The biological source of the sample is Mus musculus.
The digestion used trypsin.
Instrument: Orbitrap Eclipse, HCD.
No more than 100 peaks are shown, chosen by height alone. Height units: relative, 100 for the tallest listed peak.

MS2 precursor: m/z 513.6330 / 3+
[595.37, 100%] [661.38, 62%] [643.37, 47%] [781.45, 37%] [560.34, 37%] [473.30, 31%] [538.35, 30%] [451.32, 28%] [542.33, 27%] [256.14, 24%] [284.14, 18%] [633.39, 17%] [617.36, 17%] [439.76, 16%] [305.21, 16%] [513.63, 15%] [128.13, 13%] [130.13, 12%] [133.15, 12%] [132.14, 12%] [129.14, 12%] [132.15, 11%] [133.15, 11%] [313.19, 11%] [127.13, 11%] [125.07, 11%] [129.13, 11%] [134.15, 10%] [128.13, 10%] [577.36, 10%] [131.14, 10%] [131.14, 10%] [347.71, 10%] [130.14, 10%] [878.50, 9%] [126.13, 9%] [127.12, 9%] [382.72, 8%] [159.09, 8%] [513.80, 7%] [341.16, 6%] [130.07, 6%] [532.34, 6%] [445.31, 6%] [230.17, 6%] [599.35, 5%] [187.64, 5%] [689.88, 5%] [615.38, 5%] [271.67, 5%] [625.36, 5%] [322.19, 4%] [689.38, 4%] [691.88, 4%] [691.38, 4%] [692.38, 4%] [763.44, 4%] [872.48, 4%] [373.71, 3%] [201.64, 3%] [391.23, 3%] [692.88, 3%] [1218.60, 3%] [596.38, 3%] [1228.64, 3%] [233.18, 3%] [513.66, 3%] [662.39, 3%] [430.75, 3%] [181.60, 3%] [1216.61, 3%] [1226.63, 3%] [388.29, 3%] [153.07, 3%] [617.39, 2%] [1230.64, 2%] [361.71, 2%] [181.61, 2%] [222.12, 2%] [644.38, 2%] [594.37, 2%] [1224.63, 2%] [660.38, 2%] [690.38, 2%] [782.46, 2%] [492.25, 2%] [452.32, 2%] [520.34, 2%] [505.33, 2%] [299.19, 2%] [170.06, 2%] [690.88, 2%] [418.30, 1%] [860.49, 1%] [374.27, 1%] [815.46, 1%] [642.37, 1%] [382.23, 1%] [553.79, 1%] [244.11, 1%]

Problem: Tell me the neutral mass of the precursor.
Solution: 1537.877 Da, i.e. (m/z − 1.00728) × 3.

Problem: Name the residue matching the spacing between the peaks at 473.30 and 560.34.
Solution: Here the gap is 87.04, a match for serine (S) with its residue mass of 87.03.

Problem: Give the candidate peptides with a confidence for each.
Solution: [+304.2071]-PASTPWGSK[+304.2071]
Confidence: firm, 99%
Other possibilities: none in contention

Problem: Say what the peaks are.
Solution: 451.32 -> y_1; 538.35 -> y_2; 595.37 -> y_3; 781.45 -> y_4; 391.23 -> y_4^2; 878.50 -> y_5; 439.76 -> y_5^2; 473.30 -> b_2; 560.34 -> b_3; 661.38 -> b_4; 520.34 -> y_2-H2O; 577.36 -> y_3-H2O; 763.44 -> y_4-H2O; 382.23 -> y_4-H2O^2; 382.72 -> y_4-NH3^2; 860.49 -> y_5-H2O; 430.75 -> y_5-H2O^2; 542.33 -> b_3-H2O; 643.37 -> b_4-H2O; 374.27 -> a_1; 445.31 -> a_2; 532.34 -> a_3; 633.39 -> a_4; 513.63 -> parent^3; 244.11 -> int. WG; 256.14 -> int. PW-CO; 284.14 -> int. PW; 341.16 -> int. PWG; 159.09 -> Imm-W; 305.21 -> cleaved tag; 126.13 -> reporter ion; 127.12 -> reporter ion; 127.13 -> reporter ion; 128.13 -> reporter ion; 128.13 -> reporter ion; 129.13 -> reporter ion; 129.14 -> reporter ion; 130.13 -> reporter ion; 130.14 -> reporter ion; 131.14 -> reporter ion; 131.14 -> reporter ion; 132.14 -> reporter ion; 132.15 -> reporter ion; 133.15 -> reporter ion; 133.15 -> reporter ion; 134.15 -> reporter ion; 452.32 -> y_1 13C; 596.38 -> y_3 13C; 644.38 -> b_4-H2O 13C; 662.39 -> b_4 13C; 782.46 -> y_4 13C

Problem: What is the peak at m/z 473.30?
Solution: The peak at m/z 473.30 is assigned to b_2, which represents the first 2 residues (PA), charge 1+.